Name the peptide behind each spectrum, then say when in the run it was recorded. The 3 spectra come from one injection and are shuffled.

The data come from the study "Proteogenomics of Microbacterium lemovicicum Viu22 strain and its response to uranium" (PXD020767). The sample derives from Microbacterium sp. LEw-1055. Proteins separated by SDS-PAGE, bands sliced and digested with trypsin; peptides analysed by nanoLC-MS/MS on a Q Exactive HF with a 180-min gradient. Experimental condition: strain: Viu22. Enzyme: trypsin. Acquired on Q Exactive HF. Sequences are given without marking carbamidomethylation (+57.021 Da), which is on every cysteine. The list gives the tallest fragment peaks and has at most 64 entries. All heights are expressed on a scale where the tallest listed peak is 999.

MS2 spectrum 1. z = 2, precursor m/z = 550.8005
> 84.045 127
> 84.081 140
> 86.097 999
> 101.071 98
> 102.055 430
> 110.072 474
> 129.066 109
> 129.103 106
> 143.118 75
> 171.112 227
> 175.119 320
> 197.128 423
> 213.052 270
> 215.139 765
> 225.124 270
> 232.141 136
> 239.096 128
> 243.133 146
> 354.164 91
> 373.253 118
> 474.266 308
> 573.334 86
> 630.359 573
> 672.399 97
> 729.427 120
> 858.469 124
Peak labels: 175.119: y1 +R, 232.141: y2 +G, 474.266: y4 +LE, 573.334: y5 +V, 630.359: y6 +G, 729.427: y7 +V, 858.469: y8 +E, 243.133: b2 +EI, 225.124: b2-H2O, 354.164: b3-H2O, 102.055: a1, 215.139: a2, 84.045: imm(E-H2O), 86.097: imm(L/I)
Ranking: {"EIEVGVLEGR": "99%"}
Elution time: 61.5 minutes

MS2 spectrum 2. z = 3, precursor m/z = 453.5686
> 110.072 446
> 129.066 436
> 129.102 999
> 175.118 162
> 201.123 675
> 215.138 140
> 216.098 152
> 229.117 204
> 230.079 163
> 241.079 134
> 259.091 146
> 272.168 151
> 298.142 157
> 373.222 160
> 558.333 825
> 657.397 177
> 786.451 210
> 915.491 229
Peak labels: 175.118: y1 +R, 272.168: y2 +P, 373.222: y3 +T, 558.333: y5 +GK, 657.397: y6 +V, 786.451: y7 +E, 915.491: y8 +E, 216.098: b2 +TN
Ranking: {"TNDIEEVGKTPR": "99%"}
Elution time: 24.7 minutes

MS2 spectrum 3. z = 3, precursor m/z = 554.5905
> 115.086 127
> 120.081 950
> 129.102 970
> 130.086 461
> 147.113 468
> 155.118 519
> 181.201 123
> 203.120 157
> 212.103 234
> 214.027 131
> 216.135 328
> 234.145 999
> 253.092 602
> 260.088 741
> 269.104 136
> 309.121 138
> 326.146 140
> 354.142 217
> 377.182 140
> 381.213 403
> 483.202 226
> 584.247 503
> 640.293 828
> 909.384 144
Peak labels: 147.113: y1 +K, 234.145: y2 +S, 381.213: y3 +F, 640.293: y6 +SGD, 483.202: b4, 584.247: b5 +T, 909.384: b8 +PNN, 129.102: y1-H2O, 130.086: y1-NH3, 216.135: y2-H2O, 203.120: a2, 212.103: internal PN, 253.092: internal HD, 260.088: internal SGD, 269.104: internal MH, 326.146: internal PNN, 354.142: internal HDT, 120.081: imm(F)
Ranking: {"VMHDTPNNLSGDFSK": "99%"}
Elution time: 39.2 minutes